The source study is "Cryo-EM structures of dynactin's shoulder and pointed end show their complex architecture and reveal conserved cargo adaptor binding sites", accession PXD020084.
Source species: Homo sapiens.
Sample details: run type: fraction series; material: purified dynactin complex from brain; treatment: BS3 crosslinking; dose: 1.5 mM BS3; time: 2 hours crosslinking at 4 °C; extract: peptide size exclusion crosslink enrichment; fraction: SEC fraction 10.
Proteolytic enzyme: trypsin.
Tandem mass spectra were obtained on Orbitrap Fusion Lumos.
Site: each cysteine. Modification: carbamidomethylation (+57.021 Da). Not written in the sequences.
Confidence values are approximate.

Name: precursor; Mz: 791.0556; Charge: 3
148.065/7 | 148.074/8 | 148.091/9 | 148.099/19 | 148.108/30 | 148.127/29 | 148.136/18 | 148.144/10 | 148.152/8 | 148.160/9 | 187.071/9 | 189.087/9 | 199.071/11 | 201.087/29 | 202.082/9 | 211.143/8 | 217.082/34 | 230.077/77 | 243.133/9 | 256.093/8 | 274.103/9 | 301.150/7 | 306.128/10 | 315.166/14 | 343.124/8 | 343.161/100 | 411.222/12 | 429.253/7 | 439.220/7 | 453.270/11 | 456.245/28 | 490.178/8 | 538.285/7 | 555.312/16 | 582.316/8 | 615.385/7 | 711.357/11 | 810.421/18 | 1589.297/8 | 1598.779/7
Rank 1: DNLIVPILEEEVQNSVSGESEA
Confidence: low, 60%
Assigned peaks:
306.128	y3
230.077	b2
343.161	b3
456.245	b4
555.312	b5
201.087	y2-18
439.220	b4-17
538.285	b5-17
202.082	a2
315.166	a3
187.071	internal-GE
189.087	internal-ES-28
199.071	internal-ES-18
211.143	internal-PI
217.082	internal-ES
243.133	internal-LE
256.093	internal-SGE-18
274.103	internal-SGE
301.150	internal-NSV
453.270	internal-PILE
582.316	internal-PILEE
711.357	internal-PILEEE